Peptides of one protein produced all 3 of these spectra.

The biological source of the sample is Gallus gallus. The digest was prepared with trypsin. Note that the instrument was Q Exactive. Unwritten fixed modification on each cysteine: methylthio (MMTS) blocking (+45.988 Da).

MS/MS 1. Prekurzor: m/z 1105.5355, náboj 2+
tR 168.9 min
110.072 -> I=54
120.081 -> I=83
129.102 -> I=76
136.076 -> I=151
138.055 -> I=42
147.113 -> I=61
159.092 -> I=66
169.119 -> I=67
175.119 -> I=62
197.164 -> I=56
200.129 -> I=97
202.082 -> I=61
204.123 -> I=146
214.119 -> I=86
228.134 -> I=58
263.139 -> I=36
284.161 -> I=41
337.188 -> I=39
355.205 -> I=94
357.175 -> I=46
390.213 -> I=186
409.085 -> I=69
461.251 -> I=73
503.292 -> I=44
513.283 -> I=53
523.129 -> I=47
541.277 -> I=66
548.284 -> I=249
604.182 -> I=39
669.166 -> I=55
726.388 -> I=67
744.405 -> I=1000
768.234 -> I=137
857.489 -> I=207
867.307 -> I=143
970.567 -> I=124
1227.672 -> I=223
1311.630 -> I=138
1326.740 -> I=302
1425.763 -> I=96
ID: VNSGCDYVVEQLLPVSAWGK
Probability correct: 99%
Peak identities: y1-H2O (129.10), Y immonium (136.08), y1 (147.11), W immonium (159.09), internal NS (202.08), b2 (214.12), internal YV (263.14), internal PVS (284.16), internal VEQ (357.18), y3 (390.21), internal SGCD (409.09), y4 (461.25), internal PVSAW (541.28), y5 (548.28), b6-H2O (604.18), y7-H2O (726.39), y7 (744.41), b7-NH3 (768.23), y8 (857.49), b8-NH3 (867.31), y9 (970.57), y11 (1227.67), y12 (1326.74)

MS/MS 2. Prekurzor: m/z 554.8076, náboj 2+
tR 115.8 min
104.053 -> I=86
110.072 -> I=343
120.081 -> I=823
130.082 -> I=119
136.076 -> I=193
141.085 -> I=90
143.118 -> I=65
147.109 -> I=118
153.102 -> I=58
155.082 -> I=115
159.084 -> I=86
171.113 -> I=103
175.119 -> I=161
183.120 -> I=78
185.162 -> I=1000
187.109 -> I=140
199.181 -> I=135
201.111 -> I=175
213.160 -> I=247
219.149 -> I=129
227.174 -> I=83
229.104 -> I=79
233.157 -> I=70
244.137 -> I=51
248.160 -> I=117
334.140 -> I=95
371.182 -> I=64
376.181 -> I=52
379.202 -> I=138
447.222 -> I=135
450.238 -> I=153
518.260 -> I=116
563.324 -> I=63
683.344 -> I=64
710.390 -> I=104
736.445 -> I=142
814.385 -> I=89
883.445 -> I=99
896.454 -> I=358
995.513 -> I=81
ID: LVADFLAMTK
Probability correct: 99%
Peak identities: M immonium (104.05), F immonium (120.08), internal VA-CO (143.12), internal VA (171.11), a2 (185.16), b2 (213.16), y2 (248.16), internal ADF (334.14), y3 (379.20), internal ADFL (447.22), y4 (450.24), y5 (563.32), y6 (710.39), y8 (896.45), y9 (995.51)

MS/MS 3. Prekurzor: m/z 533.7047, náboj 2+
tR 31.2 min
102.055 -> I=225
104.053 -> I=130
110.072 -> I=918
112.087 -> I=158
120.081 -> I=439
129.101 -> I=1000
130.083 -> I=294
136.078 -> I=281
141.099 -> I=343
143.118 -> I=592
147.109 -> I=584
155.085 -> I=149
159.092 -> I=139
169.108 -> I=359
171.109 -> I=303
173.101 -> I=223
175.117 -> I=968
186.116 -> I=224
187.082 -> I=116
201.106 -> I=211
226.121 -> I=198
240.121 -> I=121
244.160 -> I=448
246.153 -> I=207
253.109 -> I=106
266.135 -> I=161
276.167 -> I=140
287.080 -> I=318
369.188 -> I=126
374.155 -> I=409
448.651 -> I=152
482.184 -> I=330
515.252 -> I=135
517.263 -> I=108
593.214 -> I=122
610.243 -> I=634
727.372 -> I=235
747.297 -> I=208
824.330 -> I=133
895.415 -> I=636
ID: AVCHQASCR
Probability correct: 99%
Peak identities: H immonium (110.07), R-NH3 immonium (112.09), a2 (143.12), y1 (175.12), y6^2 (374.16), y7^2 (448.65), y4 (482.18), y5-NH3 (593.21), y5 (610.24), y6 (747.30)

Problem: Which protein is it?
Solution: VWFD domain-containing protein (LOC429249, A0A8V0X6K1).